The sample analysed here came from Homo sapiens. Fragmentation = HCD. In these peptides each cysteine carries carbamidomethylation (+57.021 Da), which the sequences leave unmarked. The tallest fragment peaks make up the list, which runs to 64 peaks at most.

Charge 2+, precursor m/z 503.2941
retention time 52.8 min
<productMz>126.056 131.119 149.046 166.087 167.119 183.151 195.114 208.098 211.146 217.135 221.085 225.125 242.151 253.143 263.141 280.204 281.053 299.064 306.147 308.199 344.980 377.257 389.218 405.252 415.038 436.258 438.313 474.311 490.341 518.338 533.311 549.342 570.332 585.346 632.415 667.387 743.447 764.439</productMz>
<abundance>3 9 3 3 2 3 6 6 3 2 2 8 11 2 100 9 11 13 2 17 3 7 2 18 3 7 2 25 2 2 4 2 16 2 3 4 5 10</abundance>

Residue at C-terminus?
The residue is phenylalanine (F).

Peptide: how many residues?
Peptide length = 9 residues.

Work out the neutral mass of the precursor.
Mass (neutral) 1004.574 Da, computed as (m/z − 1.00728) × 2.

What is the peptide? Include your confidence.
LQPPPPLPF (99%)

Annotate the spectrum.
  166.087 y1
  263.141 y2
  570.332 y5
  667.387 y6
  764.439 y7
  242.151 b2
  436.258 b4
  533.311 b5
  743.447 b7
  225.125 b2-NH3
  167.119 int(PP-CO)
  183.151 int(PL-CO)
  195.114 int(PP)
  211.146 int(PL)
  308.199 int(PPL)
  389.218 int(PPPP)
  405.252 int(PPPL)